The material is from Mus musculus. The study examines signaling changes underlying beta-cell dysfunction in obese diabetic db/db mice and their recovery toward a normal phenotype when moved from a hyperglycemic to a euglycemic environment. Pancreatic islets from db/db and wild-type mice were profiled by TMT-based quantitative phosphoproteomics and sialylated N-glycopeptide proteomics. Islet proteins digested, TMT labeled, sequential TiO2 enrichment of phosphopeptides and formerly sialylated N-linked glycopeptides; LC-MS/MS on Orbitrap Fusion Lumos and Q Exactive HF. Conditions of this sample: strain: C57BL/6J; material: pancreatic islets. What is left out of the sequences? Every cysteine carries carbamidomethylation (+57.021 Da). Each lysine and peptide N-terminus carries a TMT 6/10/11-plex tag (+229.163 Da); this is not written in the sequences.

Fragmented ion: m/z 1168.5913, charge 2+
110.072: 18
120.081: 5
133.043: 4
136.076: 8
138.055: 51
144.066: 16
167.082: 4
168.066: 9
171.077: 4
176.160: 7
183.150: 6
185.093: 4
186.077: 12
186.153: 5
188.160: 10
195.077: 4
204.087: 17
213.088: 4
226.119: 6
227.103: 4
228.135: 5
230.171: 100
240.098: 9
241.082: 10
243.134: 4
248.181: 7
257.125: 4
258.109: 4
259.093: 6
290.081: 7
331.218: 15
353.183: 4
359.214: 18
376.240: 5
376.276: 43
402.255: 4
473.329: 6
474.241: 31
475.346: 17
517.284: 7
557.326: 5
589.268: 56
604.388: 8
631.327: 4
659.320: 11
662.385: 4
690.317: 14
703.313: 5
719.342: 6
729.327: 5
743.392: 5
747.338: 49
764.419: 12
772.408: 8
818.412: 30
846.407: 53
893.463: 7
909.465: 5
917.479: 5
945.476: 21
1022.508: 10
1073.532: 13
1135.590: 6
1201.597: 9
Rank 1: EN(+0.98)DTGVVQQLEECQ(+0.98)VK, probability 99%
Mass error: +2.6 ppm
Matched intensity: 67%
Bonds covered: 15 of 15
Neutral mass: 2335.168 Da
Residues whose order the peaks leave open: none
Fragment matches:
C(cam) immonium 133.043
internal-VQ 228.135
tag ion 230.171
internal-EE-H2O 241.082
internal-LE 243.134
internal-QQ 257.125
internal-EE 259.093
internal-EC 290.081
a1 331.218
b1 359.214
y1 376.276
b2 474.241
y2 475.346
b3 589.268
y3 604.388
b4 690.317
a5 719.342
b5-H2O 729.327
b5 747.338
y4 764.419
a6 818.412
b6 846.407
y5 893.463
a7 917.479
b7 945.476
y6 1022.508
b8 1073.532
y7 1135.590
b9 1201.597